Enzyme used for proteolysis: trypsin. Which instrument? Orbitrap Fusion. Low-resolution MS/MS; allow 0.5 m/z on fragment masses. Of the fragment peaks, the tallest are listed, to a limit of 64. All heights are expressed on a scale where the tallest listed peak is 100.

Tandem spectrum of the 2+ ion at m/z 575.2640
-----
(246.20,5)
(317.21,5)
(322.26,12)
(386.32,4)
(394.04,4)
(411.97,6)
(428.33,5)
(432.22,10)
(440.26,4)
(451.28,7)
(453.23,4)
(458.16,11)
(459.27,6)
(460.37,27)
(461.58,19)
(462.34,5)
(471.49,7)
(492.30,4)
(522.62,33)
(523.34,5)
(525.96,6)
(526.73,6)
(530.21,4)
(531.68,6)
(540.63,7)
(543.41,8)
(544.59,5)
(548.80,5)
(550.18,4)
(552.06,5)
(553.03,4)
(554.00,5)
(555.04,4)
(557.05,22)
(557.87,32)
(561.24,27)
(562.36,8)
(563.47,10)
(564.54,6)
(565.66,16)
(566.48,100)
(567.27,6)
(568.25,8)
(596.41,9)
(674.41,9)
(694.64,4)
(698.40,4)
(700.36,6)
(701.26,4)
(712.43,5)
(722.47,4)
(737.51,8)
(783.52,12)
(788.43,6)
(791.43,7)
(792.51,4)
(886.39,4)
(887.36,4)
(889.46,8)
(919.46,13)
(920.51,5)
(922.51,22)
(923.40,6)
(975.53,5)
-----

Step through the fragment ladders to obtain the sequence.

In neutral form, the 2+ precursor at m/z 575.2640 has a mass of 1148.513 Da.

Here is the y series, read from the C-terminus and starting from water plus a proton (19.018):
y2 246.20: +227.18 = a gap (could be A + R, or K/Q + V, or L/I + N, in either order)
y3 317.21: +71.01 = A
y4 432.22: +115.01 = D
y5 561.24: +129.02 = E
y6 674.41: +113.17 = L/I
y7 788.43: +114.02 = N
y8 889.46: +101.03 = T
The gap from the last y ion to the whole peptide (MH+) is 260.06, which corresponds to a gap (could be E + M, or F + L/I, or L/I + M(+15.99), or P + Y, in either order)

That gives <gap 260.06>TNLEDA<gap 227.18>; these steps do not settle the rest. Each L may be isoleucine.

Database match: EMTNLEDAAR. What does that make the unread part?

EM accounts for the 260.06 gap (calc. 260.083).
AR accounts for the 227.18 gap (calc. 227.138).
Calculated mass 1148.513 Da; observed 1148.513 Da.

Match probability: 99%
Peak labels: 246.20 -> y2; 317.21 -> y3; 432.22 -> y4; 561.24 -> y5; 674.41 -> y6; 788.43 -> y7; 889.46 -> y8; 975.53 -> b9; 458.16 -> b4-H2O; 700.36 -> b6-H2O; 886.39 -> b8-H2O; 887.36 -> b8-NH3; 566.48 -> prec-H2O++; 562.36 -> y5 isotope